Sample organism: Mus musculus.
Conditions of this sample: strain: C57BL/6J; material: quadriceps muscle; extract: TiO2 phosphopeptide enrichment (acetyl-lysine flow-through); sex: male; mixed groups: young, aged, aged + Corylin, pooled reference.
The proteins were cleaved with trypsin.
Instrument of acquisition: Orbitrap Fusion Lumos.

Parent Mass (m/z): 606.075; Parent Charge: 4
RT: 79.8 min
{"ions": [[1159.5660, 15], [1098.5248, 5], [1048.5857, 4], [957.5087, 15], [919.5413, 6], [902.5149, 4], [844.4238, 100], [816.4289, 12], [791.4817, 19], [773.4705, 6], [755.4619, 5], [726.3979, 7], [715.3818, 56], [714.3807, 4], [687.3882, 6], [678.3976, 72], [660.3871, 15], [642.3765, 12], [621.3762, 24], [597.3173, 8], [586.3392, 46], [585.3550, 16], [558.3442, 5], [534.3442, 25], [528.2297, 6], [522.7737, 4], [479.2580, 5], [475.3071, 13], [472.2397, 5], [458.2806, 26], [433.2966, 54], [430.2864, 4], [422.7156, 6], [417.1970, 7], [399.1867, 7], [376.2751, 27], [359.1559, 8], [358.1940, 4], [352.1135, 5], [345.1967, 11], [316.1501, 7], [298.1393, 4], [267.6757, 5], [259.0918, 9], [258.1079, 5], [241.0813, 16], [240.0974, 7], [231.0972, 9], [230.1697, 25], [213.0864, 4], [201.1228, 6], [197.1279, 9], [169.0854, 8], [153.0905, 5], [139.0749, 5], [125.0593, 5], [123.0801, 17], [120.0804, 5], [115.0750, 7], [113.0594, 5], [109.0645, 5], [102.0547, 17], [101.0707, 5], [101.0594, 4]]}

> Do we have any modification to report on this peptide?
Yes, record a TMT 6/10/11-plex tag on the N-terminus, deamidation on N1 and a TMT 6/10/11-plex tag on K18.

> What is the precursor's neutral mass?
First m/z − 1.00728, then × 4: 2420.271 Da.

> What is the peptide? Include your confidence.
(tmt)-N(deam)LQEEISDLTEQLGSTGK(tmt)
Match confidence: secure, 98%

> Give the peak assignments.
y(1) = 376.28, y(2) = 433.30, y(3) = 534.34, y(3)^2 = 267.68, y(4) = 621.38, y(5) = 678.40, y(6) = 791.48, y(7) = 919.54, y(8) = 1048.59, b(1) = 345.20, b(2) = 458.28, b(3) = 586.34, b(4) = 715.38, b(5) = 844.42, b(6) = 957.51, b(8) = 1159.57, y(5)-H2O = 660.39, y(6)-H2O = 773.47, y(7)-NH3 = 902.51, a(2) = 430.29, a(3) = 558.34, a(4) = 687.39, a(5) = 816.43, int(IS) = 201.12, int(TE-H2O) = 213.09, int(TE) = 231.10, int(QE-H2O) = 240.10, int(EE-H2O) = 241.08, int(QE) = 258.11, int(EE) = 259.09, int(ISD-H2O) = 298.14, int(ISD) = 316.15, int(TEQ) = 359.16, int(SDLT) = 417.20, int(LTEQ) = 472.24, Imm-Q = 101.07, Imm-E = 102.05, whole tag = 230.17

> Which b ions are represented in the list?
b1, b2, b3, b4, b5, b6 and b8.

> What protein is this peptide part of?
Myosin-7 (Myh7, Q91Z83), residues 1504 to 1521.

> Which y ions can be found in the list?
y1, y2, y3, y4, y5, y6, y7 and y8.